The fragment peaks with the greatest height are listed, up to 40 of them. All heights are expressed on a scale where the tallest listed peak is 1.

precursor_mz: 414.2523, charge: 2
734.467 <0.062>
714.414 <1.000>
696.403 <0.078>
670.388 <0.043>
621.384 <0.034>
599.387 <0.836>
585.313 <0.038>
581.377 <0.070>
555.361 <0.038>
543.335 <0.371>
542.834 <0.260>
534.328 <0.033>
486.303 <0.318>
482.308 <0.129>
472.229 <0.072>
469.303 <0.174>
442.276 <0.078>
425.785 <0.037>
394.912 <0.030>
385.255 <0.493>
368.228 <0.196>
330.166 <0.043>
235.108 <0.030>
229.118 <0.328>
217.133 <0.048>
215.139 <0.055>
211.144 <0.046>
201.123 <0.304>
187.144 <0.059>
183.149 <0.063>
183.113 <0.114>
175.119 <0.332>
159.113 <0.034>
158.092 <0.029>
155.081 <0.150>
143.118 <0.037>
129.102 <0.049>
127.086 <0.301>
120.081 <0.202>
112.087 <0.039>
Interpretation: IDLTPIR (firm)
Chemical formula: C37H66N10O11 | Calculated mass: 826.4913 Da | Mass error: -1.5 ppm | Intensity explained: 64% | Backbone bonds with an ion: 5 of 6 | Stretches of unproven order: P5-I6
Annotation: R-NH3 immonium = 112.087 | y1-NH3 = 158.092 | y1 = 175.119 | internal-PI-CO = 183.149 | internal-LT-CO = 187.144 | a2 = 201.123 | internal-PI = 211.144 | internal-LT = 215.139 | b2 = 229.118 | internal-DLT = 330.166 | y3-NH3 = 368.228 | y3 = 385.255 | y4 = 486.303 | y5-H2O = 581.377 | y5 = 599.387 | y6-H2O = 696.403 | y6 = 714.414

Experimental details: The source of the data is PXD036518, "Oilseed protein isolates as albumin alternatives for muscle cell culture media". The sample: organism: Brassica napus; material: rapeseed protein isolate; extract: alkaline extraction, acid precipitation, soluble at pH 7.2, ultrafiltration 3 kDa. Protein digestion was performed with trypsin. For these measurements the instrument was Orbitrap Exploris 480 and fragmentation was done by HCD.